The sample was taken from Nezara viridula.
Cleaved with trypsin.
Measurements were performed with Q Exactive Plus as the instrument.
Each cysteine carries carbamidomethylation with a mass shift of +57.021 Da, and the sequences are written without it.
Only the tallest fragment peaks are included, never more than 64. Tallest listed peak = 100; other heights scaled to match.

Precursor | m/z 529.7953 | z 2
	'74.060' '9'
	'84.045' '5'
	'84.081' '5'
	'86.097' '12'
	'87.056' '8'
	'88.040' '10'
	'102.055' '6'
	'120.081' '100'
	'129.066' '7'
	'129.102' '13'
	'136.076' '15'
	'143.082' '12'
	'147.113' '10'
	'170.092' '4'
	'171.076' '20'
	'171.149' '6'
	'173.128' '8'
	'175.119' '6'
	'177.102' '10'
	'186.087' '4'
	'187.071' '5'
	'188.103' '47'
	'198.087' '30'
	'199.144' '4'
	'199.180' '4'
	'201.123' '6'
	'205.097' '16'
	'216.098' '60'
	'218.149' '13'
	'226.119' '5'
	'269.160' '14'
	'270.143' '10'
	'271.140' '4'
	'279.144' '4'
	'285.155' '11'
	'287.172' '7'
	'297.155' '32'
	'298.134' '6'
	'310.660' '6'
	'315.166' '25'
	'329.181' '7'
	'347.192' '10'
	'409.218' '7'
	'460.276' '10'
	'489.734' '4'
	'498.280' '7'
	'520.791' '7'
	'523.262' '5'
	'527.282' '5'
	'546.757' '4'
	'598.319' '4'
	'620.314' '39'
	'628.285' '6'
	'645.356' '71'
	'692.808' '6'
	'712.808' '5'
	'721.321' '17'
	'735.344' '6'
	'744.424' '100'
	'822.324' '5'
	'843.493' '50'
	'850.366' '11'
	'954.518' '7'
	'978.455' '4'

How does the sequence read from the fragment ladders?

With a charge of 2+, the precursor at m/z 529.7953 amounts to 1057.576 Da as a neutral molecule.

y series, read from the C-terminus, beginning at water plus a proton (19.018):
y1 147.113: +128.095 = K
y2 218.149: +71.036 = A
y3 347.192: +129.043 = E
y4 460.276: +113.084 = L/I
y6 645.356: +185.080 = possibly A + N, or G + Q
y7 744.424: +99.068 = V
y8 843.493: +99.069 = V
Delta mass, final y ion to intact peptide (MH+): 215.09 = possibly N + T, or Q + S

b-ion series, N-terminus onward, starting at 1.007 (a proton):
b2 216.098: +215.091 = possibly N + T, or Q + S
b3 315.166: +99.068 = V

Result: <gap 215.091>VV<gap 185.080>LEAK, incomplete where a mass is shown. Each L may be isoleucine.

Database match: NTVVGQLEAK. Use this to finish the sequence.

NT weighs 215.091, for the gap of 215.091.
GQ weighs 185.080, for the gap of 185.080.
Whole peptide: calculated 1057.577 Da, measured 1057.576.

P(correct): 99%
Identified fragments: y7 = 744.424; y6 = 645.356; b2 = 216.098; y8 = 843.493; a2 = 188.103; b3-H2O = 297.155; b2-H2O = 198.087; b3 = 315.166; y2 = 218.149; y1-H2O = 129.102; imm(L/I) = 86.097; VGQ internal = 285.155; y4 = 460.276; y3 = 347.192; y1 = 147.113; imm(T) = 74.060; a1 = 87.056; prec-H2O^2 = 520.791; a3 = 287.172; y3-H2O = 329.181; VV-CO internal = 171.149; y2-NH3 = 201.123; imm(E) = 102.055; imm(K-NH3) = 84.081; imm(E-H2O) = 84.045; GQ internal = 186.087; VV internal = 199.144
Further peaks fit a co-eluting peptide: FGEYNKDDPNSFR/3 at m/z 530.24, with y1 = 175.119; b2 = 205.097; y3 = 409.218; y4 = 523.262; y5 = 620.314; y6 = 735.344; y7 = 850.366